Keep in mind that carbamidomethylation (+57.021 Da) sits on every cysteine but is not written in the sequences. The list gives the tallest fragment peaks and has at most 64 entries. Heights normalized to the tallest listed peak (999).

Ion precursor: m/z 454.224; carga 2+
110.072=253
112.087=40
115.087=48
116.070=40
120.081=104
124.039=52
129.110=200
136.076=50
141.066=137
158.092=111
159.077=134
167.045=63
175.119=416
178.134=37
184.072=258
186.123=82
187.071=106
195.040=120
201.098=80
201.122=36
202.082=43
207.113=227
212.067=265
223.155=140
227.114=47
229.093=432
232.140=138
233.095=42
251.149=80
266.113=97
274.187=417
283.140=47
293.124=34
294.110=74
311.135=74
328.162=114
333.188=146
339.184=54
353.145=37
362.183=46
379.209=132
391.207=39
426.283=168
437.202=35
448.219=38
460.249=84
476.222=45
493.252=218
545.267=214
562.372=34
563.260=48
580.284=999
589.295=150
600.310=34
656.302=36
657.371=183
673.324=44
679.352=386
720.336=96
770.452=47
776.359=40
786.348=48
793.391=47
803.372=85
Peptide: NNVSNFGR
How sure: very high, 99%
Elemental formula: C37H58N14O13; Calculated mass: 906.4308 Da; Explained intensity: 49%; Bonds covered: 7 of 7; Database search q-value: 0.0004; From protein: Clathrin heavy chain 1 (CLTC, Q00610)
Interpreted peaks:
y5 580.284
b2 229.093
y1 175.119
y6 679.352
b2-17 212.067
int. SN-18 184.072
y4 493.252
y2 232.140
y3 379.209
b3 328.162
y1-17 158.092
immonium F 120.081
a2 201.098
b3-17 311.135
y5-17 563.260
y7 793.391
y3-17 362.183
y4-17 476.222
int. SN 202.082
immonium R-17 112.087
int. VSNF 448.219

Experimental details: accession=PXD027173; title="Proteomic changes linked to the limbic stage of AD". This sample is of Homo sapiens origin. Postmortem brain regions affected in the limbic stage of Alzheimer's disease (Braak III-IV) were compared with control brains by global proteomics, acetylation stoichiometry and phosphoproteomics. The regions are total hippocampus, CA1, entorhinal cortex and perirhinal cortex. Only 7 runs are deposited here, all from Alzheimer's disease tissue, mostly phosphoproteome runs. Experimental condition: material: brain tissue, entorhinal cortex; clinical group: Alzheimer's disease (Braak stage III-IV); extract: NAS-d3 chemical acetylation, unenriched peptides (global proteome and acetylome). Proteins were proteolysed with trypsin. The measurements used Q Exactive HF as the mass spectrometer and HCD for fragmentation.